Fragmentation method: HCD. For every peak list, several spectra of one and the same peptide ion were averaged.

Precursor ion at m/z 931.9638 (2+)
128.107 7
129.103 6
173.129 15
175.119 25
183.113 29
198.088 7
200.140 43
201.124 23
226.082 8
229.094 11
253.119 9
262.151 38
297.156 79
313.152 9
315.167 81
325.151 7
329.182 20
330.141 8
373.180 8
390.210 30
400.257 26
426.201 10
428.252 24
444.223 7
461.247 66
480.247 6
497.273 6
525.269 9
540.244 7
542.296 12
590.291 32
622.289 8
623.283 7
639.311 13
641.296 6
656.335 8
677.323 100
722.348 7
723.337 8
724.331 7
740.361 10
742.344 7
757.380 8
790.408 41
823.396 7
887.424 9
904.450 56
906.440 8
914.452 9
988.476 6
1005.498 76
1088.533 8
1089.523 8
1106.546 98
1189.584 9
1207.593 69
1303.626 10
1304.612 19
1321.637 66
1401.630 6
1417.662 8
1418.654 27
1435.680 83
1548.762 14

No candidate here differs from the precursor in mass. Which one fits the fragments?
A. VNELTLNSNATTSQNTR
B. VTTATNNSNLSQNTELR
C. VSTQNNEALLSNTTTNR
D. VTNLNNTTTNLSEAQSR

D, sequence VTNLNNTTTNLSEAQSR.

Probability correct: 0.99
Peak assignments:
* 173.129 = a(2)
* 175.119 = y(1)
* 183.113 = b(2)-H2O
* 201.124 = b(2)
* 229.094 = int NN
* 262.151 = y(2)
* 297.156 = b(3)-H2O
* 315.167 = b(3)
* 329.182 = int TNL
* 330.141 = int NNT
* 373.180 = y(3)-NH3
* 390.210 = y(3)
* 400.257 = a(4)
* 428.252 = b(4)
* 444.223 = y(4)-NH3
* 461.247 = y(4)
* 525.269 = b(5)-NH3
* 542.296 = b(5)
* 590.291 = y(5)
* 639.311 = b(6)-NH3
* 656.335 = b(6)
* 677.323 = y(6)
* 740.361 = b(7)-NH3
* 757.380 = b(7)
* 790.408 = y(7)
* 823.396 = y(15)-NH3²⁺
* 887.424 = y(8)-NH3
* 904.450 = y(8)
* 988.476 = y(9)-NH3
* 1005.498 = y(9)
* 1088.533 = y(10)-H2O
* 1089.523 = y(10)-NH3
* 1106.546 = y(10)
* 1189.584 = y(11)-H2O
* 1207.593 = y(11)
* 1303.626 = y(12)-H2O
* 1304.612 = y(12)-NH3
* 1321.637 = y(12)
* 1417.662 = y(13)-H2O
* 1418.654 = y(13)-NH3
* 1435.680 = y(13)
* 1548.762 = y(14)